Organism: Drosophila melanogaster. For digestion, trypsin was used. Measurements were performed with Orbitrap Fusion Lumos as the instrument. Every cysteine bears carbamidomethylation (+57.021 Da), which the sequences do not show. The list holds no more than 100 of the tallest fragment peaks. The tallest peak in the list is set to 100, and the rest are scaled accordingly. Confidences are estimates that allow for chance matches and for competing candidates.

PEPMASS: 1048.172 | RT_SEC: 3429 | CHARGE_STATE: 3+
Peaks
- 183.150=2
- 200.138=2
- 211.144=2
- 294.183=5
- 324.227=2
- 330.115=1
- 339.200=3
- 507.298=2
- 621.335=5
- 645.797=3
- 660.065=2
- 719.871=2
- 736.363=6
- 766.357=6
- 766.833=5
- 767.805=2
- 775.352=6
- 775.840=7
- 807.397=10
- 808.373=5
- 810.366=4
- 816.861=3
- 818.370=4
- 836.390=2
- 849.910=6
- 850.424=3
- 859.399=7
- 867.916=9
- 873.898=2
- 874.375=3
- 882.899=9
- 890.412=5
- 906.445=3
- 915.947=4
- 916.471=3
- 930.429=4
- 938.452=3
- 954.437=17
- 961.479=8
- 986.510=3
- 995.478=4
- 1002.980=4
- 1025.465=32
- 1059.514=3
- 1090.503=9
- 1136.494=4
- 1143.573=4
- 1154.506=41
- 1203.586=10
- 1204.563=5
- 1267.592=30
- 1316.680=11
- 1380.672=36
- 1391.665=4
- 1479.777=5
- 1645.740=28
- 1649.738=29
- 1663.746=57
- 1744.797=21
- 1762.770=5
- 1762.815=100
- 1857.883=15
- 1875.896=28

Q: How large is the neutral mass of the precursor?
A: 3141.494 Da, obtained as 3 × (m/z − 1.00728).

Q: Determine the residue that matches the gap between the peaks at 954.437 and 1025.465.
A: Observed 71.028, residue mass 71.037, matched to alanine (A).

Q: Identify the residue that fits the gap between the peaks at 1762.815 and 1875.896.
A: The observed gap, 113.081, agrees with the residue mass of leucine or isoleucine (L/I), 113.084.

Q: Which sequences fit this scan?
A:
#1 IPLQYYHNNM[+15.9949]TGTNVLLEAM[+15.9949]ADNNVFK	high, 99%

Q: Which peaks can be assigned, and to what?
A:
183.150,a2
211.144,b2
294.183,y2
324.227,b3
339.200,internal-PLQ
507.298,y4
621.335,y5
645.797,b10 2+
736.363,y6
766.357,b13-H2O 2+
766.833,b13-NH3 2+
775.352,b13 2+
807.397,y7
867.916,y16-NH3 2+
938.452,b16 2+
954.437,y8
1025.465,y9
1059.514,b18 2+
1136.494,y10-H2O
1143.573,b9
1154.506,y10
1267.592,y11
1316.680,y12-CH4SO
1380.672,y12
1391.665,b11
1479.777,y13
1645.740,b14-H2O
1663.746,b14
1744.797,b15-H2O
1762.815,b15
1857.883,b16-H2O
1875.896,b16

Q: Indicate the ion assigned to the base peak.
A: Assignment for m/z 1762.815: b15, i.e. the first 15 residues (IPLQYYHNNMTGTNV), charge 1+.

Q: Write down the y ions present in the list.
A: y2, y4, y5, y6, y7, y8, y9, y10, y11, y12 and y13.